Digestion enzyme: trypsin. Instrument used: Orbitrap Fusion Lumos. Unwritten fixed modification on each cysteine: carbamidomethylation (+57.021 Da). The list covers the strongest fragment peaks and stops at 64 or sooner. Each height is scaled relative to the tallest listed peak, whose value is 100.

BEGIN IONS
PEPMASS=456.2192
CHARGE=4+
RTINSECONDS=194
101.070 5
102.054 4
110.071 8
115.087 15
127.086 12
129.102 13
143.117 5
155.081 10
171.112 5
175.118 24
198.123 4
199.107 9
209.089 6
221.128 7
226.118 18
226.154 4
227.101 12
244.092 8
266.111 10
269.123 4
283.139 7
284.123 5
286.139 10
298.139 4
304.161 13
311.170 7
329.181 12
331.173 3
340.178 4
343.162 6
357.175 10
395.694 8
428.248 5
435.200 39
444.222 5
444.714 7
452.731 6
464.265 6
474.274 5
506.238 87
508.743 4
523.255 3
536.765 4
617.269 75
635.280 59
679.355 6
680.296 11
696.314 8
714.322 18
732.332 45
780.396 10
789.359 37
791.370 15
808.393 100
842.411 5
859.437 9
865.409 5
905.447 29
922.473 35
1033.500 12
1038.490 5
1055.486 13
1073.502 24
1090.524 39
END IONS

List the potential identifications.
KPTHSQEPQGPEAMER, probability 0.99

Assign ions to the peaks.
101.070 = Q immonium, 102.054 = E immonium, 110.071 = H immonium, 127.086 = GP-CO internal, 155.081 = GP internal, 171.112 = PT-CO internal, 175.118 = y1, 198.123 = PQ-CO internal, 199.107 = PT internal, 226.118 = PQ internal, 226.154 = b2, 227.101 = EP internal, 266.111 = GPE-H2O internal, 283.139 = PQG internal, 284.123 = GPE internal, 298.139 = PEA internal, 304.161 = y2, 331.173 = b6-H2O++, 340.178 = b6++, 395.694 = b7-H2O++, 435.200 = y3, 444.222 = b8-H2O++, 444.714 = b8-NH3++, 464.265 = b4, 506.238 = y4, 508.743 = b9-NH3++, 536.765 = b10-H2O++, 617.269 = y5-H2O, 635.280 = y5, 679.355 = b6, 680.296 = PTHSQE internal, 714.322 = y6-H2O, 732.332 = y6, 780.396 = a7, 789.359 = y7, 791.370 = b7-NH3, 808.393 = b7, 905.447 = b8, 1033.500 = b9, 1073.502 = b10-NH3, 1090.524 = b10

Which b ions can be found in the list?
b2, b4, b6, b7, b8, b9 and b10.

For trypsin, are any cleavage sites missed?
It has none.

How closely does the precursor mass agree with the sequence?
Calc. m/z 456.2192, error +0.1 ppm.

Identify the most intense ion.
The ion observed at m/z 808.393 is b7. It represents the first 7 residues (KPTHSQE), charge 1+.